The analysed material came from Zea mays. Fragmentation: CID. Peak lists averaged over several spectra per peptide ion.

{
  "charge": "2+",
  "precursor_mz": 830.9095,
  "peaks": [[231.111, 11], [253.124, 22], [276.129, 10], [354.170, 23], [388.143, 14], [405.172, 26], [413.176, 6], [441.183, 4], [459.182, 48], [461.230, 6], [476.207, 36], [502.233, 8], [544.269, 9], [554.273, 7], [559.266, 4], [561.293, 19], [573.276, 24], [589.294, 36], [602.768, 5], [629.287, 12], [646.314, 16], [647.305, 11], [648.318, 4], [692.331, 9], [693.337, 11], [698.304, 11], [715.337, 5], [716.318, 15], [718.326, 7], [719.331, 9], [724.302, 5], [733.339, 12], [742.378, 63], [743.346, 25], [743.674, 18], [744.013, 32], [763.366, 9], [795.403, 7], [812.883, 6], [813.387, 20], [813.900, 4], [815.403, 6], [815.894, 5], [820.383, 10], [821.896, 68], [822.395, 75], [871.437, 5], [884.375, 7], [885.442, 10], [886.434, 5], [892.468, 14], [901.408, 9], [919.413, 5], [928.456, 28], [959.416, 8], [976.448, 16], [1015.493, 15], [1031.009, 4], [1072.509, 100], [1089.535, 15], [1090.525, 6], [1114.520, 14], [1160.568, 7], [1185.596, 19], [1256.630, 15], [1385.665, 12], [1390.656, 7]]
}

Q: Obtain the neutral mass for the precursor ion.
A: Taking the proton mass 1.00728 off the m/z and then multiplying by 2 gives 1659.804 Da.

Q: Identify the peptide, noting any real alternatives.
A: QFEALGSWGIAFTPH (0.99)

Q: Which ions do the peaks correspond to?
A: 1072.509 (y10), 822.395 (parent-NH3(2+)), 821.896 (parent-H2O(2+)), 742.378 (y7), 459.182 (b4-NH3), 589.294 (b5), 476.207 (b4), 928.456 (y8), 405.172 (b3), 354.170 (y3), 253.124 (y2), 561.293 (a5), 1185.596 (y11), 646.314 (b6), 976.448 (b9), 716.318 (b7-NH3), 1015.493 (y9), 1256.630 (y12), 1089.535 (b10), 388.143 (b3-NH3), 629.287 (b6-NH3), 733.339 (b7), 1385.665 (y13), 693.337 (y13(2+)), 276.129 (b2), 901.408 (b8-H2O), 959.416 (b9-NH3), 554.273 (y5-H2O), 1390.656 (b13-H2O), 1160.568 (b11), 461.230 (int FEAL), 1090.525 (b10 M+1), 715.337 (b7-H2O), 919.413 (b8)